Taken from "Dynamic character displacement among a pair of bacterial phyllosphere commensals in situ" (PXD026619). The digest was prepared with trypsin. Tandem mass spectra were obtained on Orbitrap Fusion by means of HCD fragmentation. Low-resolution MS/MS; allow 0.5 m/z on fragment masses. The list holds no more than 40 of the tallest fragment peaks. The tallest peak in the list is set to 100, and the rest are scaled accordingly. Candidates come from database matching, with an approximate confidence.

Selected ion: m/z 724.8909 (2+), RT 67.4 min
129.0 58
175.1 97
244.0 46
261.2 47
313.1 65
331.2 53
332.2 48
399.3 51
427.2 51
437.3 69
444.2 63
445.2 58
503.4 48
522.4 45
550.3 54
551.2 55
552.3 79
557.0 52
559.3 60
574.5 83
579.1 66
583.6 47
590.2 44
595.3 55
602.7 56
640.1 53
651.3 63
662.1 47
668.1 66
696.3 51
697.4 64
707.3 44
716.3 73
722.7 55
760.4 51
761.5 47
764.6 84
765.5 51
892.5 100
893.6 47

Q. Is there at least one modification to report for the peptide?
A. No, none.

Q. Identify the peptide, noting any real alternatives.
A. DAGAEIKLVDYVR, probability 99%

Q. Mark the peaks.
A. {"y1+": 175.1, "b3+": 244.0, "y3+": 437.3, "b5+": 444.2, "y8++": 503.4, "y4+": 552.3, "y5+": 651.3, "y7+": 892.5, "y7+ 13C": 893.6}

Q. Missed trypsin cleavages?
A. The missed-cleavage count is 1, with no cut after K7.